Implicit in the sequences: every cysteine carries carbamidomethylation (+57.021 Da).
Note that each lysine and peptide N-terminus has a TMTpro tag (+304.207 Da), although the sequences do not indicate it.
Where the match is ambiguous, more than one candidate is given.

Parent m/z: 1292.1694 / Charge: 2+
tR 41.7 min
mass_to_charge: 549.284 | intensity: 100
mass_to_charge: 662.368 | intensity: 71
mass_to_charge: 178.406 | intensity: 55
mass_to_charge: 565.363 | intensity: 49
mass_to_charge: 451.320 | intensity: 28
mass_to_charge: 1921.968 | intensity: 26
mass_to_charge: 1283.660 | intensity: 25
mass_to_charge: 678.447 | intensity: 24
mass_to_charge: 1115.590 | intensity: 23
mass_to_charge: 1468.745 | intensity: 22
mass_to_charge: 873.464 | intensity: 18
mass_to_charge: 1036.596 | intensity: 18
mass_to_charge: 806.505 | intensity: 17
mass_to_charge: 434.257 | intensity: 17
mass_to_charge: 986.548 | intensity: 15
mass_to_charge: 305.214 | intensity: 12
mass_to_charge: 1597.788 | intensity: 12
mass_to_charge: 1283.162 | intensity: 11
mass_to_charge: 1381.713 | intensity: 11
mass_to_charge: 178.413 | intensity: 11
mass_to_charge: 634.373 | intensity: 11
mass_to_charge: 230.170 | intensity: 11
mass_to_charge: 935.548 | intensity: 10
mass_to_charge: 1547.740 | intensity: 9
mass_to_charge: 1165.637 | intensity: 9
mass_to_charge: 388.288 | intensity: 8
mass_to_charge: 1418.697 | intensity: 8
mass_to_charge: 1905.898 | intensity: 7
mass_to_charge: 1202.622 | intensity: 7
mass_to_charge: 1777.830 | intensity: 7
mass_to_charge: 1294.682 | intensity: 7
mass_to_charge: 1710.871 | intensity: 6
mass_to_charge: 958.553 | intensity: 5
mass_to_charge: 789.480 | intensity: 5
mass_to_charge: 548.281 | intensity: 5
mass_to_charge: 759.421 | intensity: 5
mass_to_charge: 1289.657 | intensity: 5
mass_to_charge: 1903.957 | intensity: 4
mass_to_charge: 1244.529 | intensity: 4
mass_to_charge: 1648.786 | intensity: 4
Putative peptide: EDLPNLESSEETEQINK
Conf.: very strong, 99%
Lower-ranked matches: -
Formula: C97[13C]14H181N23[15N]4O42
Calculated mass: 2582.3209 Da
Mass error: +1.3 ppm
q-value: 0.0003
Order taken from the database: none
Ion assignments: intact tag at 305.214; b1 at 434.257; y1 at 451.320; b2 at 549.284; y2 at 565.363; a3 at 634.373; b3 at 662.368; y3 at 678.447; b4 at 759.421; y4-NH3 at 789.480; y4 at 806.505; b5 at 873.464; y5 at 935.548; a6 at 958.553; b6 at 986.548; y6 at 1036.596; b7 at 1115.590; y7 at 1165.637; b8 at 1202.622; parent-H2O 2+ at 1283.162; parent-NH3 2+ at 1283.660; b9 at 1289.657; y8 at 1294.682; y9 at 1381.713; b10 at 1418.697; y10 at 1468.745; b11 at 1547.740; y11 at 1597.788; b12 at 1648.786; y12 at 1710.871; b13 at 1777.830; y14-H2O at 1903.957; b14 at 1905.898; y14 at 1921.968

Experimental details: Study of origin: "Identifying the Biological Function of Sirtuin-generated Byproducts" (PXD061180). The sample was sourced from Homo sapiens. Recorded for this sample: strain: HCT116; material: cell lysate; extract: soluble fraction after 48-58 °C heat gradient; multiplexed treatments: water control, O-acetyl-ADP-ribose, ADP-ribose, nicotinamide, NAD, AMP (1 mM each). Digestion was done with trypsin. Tandem mass spectra were obtained on Orbitrap Fusion Lumos by means of HCD fragmentation.